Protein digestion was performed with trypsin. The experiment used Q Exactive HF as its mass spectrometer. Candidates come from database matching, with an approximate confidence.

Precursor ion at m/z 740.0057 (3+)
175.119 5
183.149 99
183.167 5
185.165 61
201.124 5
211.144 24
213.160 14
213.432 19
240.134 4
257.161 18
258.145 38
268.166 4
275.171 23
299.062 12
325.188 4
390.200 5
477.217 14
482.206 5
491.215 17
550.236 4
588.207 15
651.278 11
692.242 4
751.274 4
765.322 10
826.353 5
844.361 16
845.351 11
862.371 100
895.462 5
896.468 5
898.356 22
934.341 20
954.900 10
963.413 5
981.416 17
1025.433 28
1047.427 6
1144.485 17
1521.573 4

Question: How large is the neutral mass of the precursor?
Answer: The m/z less the proton mass (1.00728), all multiplied by 3, is 2216.995 Da.

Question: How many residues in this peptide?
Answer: 20 amino acid residues.

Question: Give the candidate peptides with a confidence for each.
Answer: VIPLGGQC(cam)GSSHYPNTC(cam)DQK [very strong]

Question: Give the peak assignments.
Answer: 183.149 -> internal-IP-CO; 185.165 -> a2; 211.144 -> internal-IP; 213.160 -> b2; 257.161 -> y2-H2O; 258.145 -> y2-NH3; 268.166 -> internal-PLG; 275.171 -> y2; 325.188 -> internal-PLGG; 390.200 -> y3; 550.236 -> y4; 588.207 -> internal-PNTC(cam)D; 651.278 -> y5; 765.322 -> y6; 844.361 -> y7-H2O; 845.351 -> y7-NH3; 862.371 -> y7; 898.356 -> y16++; 954.900 -> y17++; 963.413 -> b18-H2O++; 1025.433 -> y8; 1144.485 -> y9-H2O

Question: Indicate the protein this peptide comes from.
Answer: Uncharacterized protein (DPMN_012306, A0A9D4N6S4), residues 207 to 226.